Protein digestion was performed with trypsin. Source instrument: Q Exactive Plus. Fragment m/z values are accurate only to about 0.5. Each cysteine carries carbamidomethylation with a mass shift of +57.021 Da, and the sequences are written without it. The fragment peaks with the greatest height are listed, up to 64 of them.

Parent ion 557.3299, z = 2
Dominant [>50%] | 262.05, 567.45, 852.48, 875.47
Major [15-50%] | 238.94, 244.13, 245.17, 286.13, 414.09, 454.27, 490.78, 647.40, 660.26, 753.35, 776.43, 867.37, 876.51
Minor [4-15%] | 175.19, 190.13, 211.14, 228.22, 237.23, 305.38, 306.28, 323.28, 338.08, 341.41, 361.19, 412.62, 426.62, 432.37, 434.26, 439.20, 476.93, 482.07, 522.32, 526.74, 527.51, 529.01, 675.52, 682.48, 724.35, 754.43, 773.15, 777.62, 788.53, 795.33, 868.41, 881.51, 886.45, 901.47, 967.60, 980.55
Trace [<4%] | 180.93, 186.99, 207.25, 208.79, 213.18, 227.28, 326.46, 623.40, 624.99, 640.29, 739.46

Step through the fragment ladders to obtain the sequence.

The precursor's neutral mass is 1112.645 Da, given m/z 557.3299 and charge 2+.

Starting from water plus a proton (19.018), the y series reads from the C-terminus:
y2 262.05: +243.03 = maybe D + K/Q, or E + N, or G + W, or R + S; order not shown
y3 361.19: +99.14 = V
y ion 660.26: +299.07 = maybe L/I + W; order not shown
y ion 886.45: +226.19 = maybe E + P, or L/I + L/I; order not shown
Beyond the last y ion, up to the whole peptide (MH+): 227.20 = maybe A + R, or K/Q + V, or L/I + N; order not shown

Reading from the N-terminal end, the b series starts at a proton (1.007):
b2 228.22: +227.21 = maybe A + R, or K/Q + V, or L/I + N; order not shown
b4 454.27: +226.05 = maybe E + P, or L/I + L/I; order not shown
b5 567.45: +113.18 = L/I
b6 682.48: +115.03 = D
b7 753.35: +70.87 = A
b8 852.48: +99.13 = V
b9 980.55: +128.07 = K/Q
Step from the last b ion to MH+ less water: 115.09 = D

These singly charged ions give only part of the sequence: [gap 227.21][gap 226.05]LDAV(K/Q)D. I and L are not distinguished.

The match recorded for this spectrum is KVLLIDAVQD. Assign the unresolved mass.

227.21: KV, 227.163 by calculation
226.05: LL, 226.168 by calculation
Calculated mass 1112.644 Da; observed 1112.645 Da.

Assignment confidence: 99%
Annotation: 262.05 (y2), 361.19 (y3), 660.26 (y6), 886.45 (y8), 228.22 (b2), 454.27 (b4), 567.45 (b5), 682.48 (b6), 753.35 (b7), 852.48 (b8), 980.55 (b9), 490.78 (b9(2+)), 244.13 (y2-H2O), 967.60 (y9-H2O), 211.14 (b2-NH3), 323.28 (b3-H2O), 754.43 (b7+i)